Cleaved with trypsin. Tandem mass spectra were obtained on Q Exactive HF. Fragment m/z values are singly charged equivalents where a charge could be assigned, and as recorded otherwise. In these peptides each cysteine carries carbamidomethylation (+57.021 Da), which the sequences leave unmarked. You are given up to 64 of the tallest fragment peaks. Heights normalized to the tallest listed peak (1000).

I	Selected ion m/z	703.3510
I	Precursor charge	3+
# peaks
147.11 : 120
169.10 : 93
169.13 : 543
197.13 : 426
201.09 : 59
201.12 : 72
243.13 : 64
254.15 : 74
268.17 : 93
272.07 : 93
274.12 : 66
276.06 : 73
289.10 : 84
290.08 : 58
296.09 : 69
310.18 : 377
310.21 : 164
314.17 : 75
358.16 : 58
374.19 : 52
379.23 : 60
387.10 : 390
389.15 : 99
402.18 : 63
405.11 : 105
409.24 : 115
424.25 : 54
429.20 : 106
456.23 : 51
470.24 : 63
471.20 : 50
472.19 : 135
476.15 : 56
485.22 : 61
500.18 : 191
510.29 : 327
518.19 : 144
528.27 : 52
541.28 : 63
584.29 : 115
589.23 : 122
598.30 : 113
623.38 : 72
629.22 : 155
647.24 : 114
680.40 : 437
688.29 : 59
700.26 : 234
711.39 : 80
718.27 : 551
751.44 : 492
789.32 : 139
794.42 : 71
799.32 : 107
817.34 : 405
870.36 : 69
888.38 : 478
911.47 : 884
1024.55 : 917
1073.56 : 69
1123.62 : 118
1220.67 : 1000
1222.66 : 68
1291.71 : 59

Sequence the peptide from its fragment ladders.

At charge 3+, a precursor m/z of 703.3510 gives a neutral mass of 2107.031 Da.

y ladder, read from the C-terminal end, beginning with water plus a proton (19.018):
y1 147.11: +128.09 = K
y2 310.18: +163.07 = Y
y3 409.24: +99.06 = V
y4 510.29: +101.05 = T
y5 623.38: +113.09 = L/I
y6 680.40: +57.02 = G
y7 751.44: +71.04 = A
y8 911.47: +160.03 = C(+57.02)
y9 1024.55: +113.08 = L/I
y10 1123.62: +99.07 = V
y11 1220.67: +97.05 = P
y12 1291.71: +71.04 = A
What is left from the last y ion to MH+: 816.33 = unidentified residues

Here is the b series, read from the N-terminus and starting from a proton (1.007):
b2 290.08: +289.07 = a gap that fits C(+57.02) + E (order open)
b3 405.11: +115.03 = D
b4 518.19: +113.08 = L/I
b5 647.24: +129.05 = E
b6 718.27: +71.03 = A
b7 817.34: +99.07 = V
b8 888.38: +71.04 = A

Sequence with mass gaps: <289.07>DLEAVAPVLCAGLTVYK. Each L may be isoleucine.

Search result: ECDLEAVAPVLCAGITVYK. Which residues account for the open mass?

EC(+57.02) weighs 289.073, for the gap of 289.07.
Whole peptide: calculated 2107.033 Da, measured 2107.031.

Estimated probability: 99%
Annotated peaks:
mz,ion
147.11,y1 +K
310.18,y2 +Y
409.24,y3 +V
510.29,y4 +T
623.38,y5 +I
680.40,y6 +G
751.44,y7 +A
911.47,y8 +C
456.23,y8++
1024.55,y9 +L
1123.62,y10 +V
1220.67,y11 +P
1291.71,y12 +A
290.08,b2 +EC
405.11,b3 +D
518.19,b4 +L
647.24,b5 +E
718.27,b6 +A
817.34,b7 +V
888.38,b8 +A
272.07,b2-H2O
387.10,b3-H2O
500.18,b4-H2O
629.22,b5-H2O
700.26,b6-H2O
799.32,b7-H2O
870.36,b8-H2O
169.10,int AP
169.13,int PV-CO
197.13,int PV
201.09,int EA
201.12,int TV
243.13,int LE
268.17,int VAP
274.12,int LC
276.06,int CD
289.10,int CAG
310.21,int PVL
314.17,int LEA
358.16,int DLE
389.15,int CDL
402.18,int LCAG
429.20,int DLEA
470.24,int PVLC
541.28,int PVLCA
598.30,int PVLCAG